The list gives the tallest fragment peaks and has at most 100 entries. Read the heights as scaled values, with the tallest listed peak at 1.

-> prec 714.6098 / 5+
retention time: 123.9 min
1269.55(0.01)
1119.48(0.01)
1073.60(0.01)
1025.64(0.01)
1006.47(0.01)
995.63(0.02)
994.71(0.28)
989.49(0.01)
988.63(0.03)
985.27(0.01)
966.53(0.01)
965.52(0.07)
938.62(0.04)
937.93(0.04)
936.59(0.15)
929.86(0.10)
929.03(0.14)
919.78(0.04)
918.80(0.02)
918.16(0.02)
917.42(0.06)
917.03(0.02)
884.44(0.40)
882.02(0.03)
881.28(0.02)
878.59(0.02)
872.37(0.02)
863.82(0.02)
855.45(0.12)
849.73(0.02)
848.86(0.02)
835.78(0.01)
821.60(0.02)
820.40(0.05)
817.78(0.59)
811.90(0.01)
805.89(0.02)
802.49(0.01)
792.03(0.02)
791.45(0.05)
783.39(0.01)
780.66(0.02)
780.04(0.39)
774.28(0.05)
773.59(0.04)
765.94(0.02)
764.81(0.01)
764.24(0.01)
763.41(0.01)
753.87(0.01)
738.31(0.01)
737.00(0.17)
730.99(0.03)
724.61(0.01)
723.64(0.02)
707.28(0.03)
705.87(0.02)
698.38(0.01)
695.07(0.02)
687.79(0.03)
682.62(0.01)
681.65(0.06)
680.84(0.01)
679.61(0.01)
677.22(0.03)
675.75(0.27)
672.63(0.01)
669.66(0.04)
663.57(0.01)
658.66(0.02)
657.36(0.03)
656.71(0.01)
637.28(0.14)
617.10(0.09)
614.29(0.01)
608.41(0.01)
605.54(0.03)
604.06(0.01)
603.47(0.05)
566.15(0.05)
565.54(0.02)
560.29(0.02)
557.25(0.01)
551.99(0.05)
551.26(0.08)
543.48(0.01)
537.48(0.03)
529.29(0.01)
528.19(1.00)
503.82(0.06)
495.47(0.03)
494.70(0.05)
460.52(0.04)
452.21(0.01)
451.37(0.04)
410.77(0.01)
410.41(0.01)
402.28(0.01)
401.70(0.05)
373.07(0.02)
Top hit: [+304.2071]-EGNASGVSLLEALDTILPPTRPTDK[+304.2071]PLR
Estimated probability: 0.99
Modifications: a TMTpro tag on the N-terminus and a TMTpro tag on K25 | Theoretical neutral mass: 3568.0121 Da | Precursor error: +0.1 ppm | Explained intensity: 47% | Bonds covered: 9 of 27 | From protein: Elongation factor 1-alpha 2 (Eef1a2, P62631) | Residues: 220-247 | Organism: Mus musculus | Precursor neutral mass: 3568.013 Da
Explained peaks: 637.28 (y14^3+) | 675.75 (y15^3+) | 737.00 (y17^3+) | 780.04 (y18^3+) | 855.45 (y20^3+) | 884.44 (y21^3+) | 936.59 (y23^3+) | 820.40 (b6) | 617.10 (b10^2+) | 994.71 (b17^2+) | 929.03 (b16-H2O^2+) | 817.78 (y4 or y19^3+) | 821.60 (b6 13C)

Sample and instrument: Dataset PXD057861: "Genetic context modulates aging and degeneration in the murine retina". organism=Mus musculus. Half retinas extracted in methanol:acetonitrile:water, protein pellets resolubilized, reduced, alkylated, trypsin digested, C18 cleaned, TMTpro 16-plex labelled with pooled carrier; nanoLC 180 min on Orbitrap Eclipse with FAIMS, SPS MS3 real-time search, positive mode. The sample was digested using trypsin. The spectra come from Orbitrap Eclipse, and fragmentation was by CID. Expect fragment mass errors of up to 0.5 m/z.